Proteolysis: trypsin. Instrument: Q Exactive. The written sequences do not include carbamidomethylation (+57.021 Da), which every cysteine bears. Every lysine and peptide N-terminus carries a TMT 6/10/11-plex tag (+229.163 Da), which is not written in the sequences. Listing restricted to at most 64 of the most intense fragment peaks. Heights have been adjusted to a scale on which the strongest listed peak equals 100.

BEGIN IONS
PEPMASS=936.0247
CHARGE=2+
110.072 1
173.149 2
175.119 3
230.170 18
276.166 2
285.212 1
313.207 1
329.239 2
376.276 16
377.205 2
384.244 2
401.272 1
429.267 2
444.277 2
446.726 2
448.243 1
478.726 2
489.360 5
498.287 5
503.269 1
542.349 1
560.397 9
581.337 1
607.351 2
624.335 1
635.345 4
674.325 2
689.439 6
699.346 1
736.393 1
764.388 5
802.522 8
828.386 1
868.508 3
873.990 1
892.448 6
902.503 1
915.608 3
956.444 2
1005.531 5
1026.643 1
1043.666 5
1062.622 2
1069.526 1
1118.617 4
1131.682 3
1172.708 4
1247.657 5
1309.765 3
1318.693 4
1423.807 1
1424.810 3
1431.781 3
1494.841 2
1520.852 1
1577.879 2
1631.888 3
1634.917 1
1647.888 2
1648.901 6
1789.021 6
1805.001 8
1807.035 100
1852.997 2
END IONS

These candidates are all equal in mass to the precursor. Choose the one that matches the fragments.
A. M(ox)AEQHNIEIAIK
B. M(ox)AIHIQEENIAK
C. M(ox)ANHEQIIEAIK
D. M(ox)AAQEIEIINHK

C fits best. Matched ions (b and y): 12 for A, 6 for B, 18 for C and 5 for D.

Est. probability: 99%
Peak annotations:
mz,ion
230.170,whole tag
376.276,y1
560.397,y3
802.522,y5
689.439,y4
892.448,b6-CH4SO
1005.531,b7-CH4SO
489.360,y2
498.287,b3-CH4SO
764.388,b5-CH4SO
1247.657,b9-CH4SO
1043.666,y7
1172.708,y8
1318.693,b10-CH4SO
635.345,b4-CH4SO
1118.617,b8-CH4SO
1431.781,b11-CH4SO
915.608,y6
1309.765,y9
1494.841,y11
478.726,b6^2
956.444,b6
384.244,b2-CH4SO
377.205,b1
1069.526,b7
1423.807,y10
828.386,b5
110.072,immonium H
699.346,b4
1026.643,y7-NH3
448.243,b2